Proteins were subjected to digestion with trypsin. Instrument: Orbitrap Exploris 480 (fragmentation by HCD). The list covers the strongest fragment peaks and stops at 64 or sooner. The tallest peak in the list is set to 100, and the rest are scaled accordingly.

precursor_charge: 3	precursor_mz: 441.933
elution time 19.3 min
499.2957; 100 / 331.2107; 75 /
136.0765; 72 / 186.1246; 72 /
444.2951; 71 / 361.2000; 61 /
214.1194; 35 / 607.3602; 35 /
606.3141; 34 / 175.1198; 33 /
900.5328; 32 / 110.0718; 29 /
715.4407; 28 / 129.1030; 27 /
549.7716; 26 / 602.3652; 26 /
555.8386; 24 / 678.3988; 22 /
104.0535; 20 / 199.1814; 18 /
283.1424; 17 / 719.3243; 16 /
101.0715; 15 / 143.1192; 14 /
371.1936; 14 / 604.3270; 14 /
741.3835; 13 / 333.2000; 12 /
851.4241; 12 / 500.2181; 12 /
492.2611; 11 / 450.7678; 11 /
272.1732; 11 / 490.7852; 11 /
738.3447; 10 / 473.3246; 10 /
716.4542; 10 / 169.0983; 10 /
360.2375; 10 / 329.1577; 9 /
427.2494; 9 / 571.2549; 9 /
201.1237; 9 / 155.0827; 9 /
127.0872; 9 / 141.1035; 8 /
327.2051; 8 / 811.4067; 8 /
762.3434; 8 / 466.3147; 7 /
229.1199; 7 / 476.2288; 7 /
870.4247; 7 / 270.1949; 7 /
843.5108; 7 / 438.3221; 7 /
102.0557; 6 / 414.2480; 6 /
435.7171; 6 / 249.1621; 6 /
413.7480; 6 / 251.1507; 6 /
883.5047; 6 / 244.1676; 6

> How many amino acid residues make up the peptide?
It has 12 residues.

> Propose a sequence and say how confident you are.
NVLPGQIELGKR
Estimated confidence: 99%

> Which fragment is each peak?
  101.0715 imm. Q
  102.0557 imm. E
  175.1198 y1
  186.1246 a2
  214.1194 b2
  283.1424 internal PGQ
  327.2051 b3
  333.2000 y9 3+
  360.2375 y3
  371.1936 internal QIE
  413.7480 y7-NH3 2+
  414.2480 y7-NH3 2+ isotope
  450.7678 y8 2+
  473.3246 y4
  490.7852 y9-NH3 2+
  499.2957 y9 2+
  555.8386 y10 2+
  602.3652 y5
  843.5108 y7
  883.5047 y8-NH3
  900.5328 y8
Probably mixed in: ILDLEHKDWR/3 at m/z 442.24, with y2 361.2000, y3 476.2288, y4 604.3270, y5 741.3835, y6 870.4247